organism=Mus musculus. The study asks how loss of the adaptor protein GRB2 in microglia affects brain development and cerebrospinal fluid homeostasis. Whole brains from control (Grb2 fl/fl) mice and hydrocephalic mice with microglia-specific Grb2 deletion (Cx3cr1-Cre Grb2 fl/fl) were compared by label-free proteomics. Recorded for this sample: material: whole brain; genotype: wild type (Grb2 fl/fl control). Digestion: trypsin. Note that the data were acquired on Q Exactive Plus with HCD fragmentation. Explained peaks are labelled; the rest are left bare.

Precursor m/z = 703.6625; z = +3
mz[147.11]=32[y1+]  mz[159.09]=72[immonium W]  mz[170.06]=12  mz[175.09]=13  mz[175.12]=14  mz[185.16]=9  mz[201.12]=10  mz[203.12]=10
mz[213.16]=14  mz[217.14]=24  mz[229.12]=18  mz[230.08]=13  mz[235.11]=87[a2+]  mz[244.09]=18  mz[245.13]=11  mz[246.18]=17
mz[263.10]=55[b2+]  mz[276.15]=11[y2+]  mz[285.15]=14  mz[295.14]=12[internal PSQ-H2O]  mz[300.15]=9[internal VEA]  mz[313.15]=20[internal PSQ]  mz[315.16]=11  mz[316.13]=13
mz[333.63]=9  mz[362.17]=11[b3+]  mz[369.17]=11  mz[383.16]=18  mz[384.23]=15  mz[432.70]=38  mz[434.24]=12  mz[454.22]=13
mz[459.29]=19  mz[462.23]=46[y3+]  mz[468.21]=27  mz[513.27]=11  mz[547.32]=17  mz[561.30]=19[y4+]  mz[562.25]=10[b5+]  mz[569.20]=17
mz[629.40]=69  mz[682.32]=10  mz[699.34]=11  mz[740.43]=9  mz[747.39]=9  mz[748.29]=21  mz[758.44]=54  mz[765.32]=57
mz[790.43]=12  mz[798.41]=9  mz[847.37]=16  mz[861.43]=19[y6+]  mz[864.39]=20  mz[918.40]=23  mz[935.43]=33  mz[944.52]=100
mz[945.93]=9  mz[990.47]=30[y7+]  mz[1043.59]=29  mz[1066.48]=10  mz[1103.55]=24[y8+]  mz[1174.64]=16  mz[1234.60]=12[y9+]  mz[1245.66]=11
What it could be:
* DFVEAPSQMLENWVWEK with an M+1 precursor: moderate, 80%
* DFVEAPSQ(+0.98)MLENWVWEK: very low, 10%
The 1 Da shift has two readings: isotope or deamidation.
Protein match: Thimet oligopeptidase (Thop1, Q8C1A5)
Residues: 499-515